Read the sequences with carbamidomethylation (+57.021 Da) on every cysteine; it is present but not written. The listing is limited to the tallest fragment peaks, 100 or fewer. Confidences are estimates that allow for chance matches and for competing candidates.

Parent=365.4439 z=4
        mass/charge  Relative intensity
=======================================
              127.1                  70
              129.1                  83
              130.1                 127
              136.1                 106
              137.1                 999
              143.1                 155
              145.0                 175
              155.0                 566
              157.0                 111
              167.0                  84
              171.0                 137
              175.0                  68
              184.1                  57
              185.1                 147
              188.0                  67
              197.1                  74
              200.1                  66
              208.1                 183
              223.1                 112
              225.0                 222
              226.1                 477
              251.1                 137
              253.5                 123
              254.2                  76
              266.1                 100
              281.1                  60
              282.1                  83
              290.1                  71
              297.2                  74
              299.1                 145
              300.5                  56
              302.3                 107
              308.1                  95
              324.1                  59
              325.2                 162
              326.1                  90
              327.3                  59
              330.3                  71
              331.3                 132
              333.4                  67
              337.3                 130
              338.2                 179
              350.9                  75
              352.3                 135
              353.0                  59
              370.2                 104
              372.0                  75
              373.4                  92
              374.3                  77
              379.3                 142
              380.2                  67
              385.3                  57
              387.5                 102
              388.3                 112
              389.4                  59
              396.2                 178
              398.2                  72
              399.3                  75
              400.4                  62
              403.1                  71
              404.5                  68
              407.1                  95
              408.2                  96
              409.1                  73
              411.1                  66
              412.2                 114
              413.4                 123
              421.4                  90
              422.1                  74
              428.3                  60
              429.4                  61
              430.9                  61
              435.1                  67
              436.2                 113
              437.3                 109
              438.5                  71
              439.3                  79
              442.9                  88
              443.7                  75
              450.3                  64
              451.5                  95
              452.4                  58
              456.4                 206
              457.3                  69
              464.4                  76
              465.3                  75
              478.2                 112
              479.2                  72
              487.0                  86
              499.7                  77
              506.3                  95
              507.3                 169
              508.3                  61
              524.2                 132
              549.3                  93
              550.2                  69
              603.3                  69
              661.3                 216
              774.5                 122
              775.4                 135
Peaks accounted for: y1+ (155.0), y2+ (226.1), y3+ (325.2), y4+ (396.2), y5+ (524.2), y6+ (661.3), y6++ (331.3), y7+ (774.5), y8++ (456.4), y9++ (499.7), b2+ (145.0), y1-H2O+ (137.1), y2-H2O+ (208.1), y3-NH3+ (308.1), y5-H2O+ (506.3), y5-NH3+ (507.3), y5-NH3+ iso1 (508.3)
Match: GSNTTSHLHQAVAK(+8.01) [0.99]
Calculated mass: 1457.7466 Da; Precursor mass error: -0.1 ppm; Backbone bonds with an ion: 10 of 13; Protein match: Cytochrome b-c1 complex subunit 2, mitochondrial (UQCRC2, P22695); Stretches of unproven order: G1-S2, N3-T5

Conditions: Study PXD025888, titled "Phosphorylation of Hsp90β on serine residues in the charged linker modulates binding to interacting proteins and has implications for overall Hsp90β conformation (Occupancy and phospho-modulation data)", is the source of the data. Species sampled: Homo sapiens. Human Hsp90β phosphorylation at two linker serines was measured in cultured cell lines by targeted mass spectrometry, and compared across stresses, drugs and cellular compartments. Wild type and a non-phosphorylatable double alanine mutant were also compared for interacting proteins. Instrument for these spectra: Orbitrap Fusion. Low-resolution MS/MS; allow 0.5 m/z on fragment masses.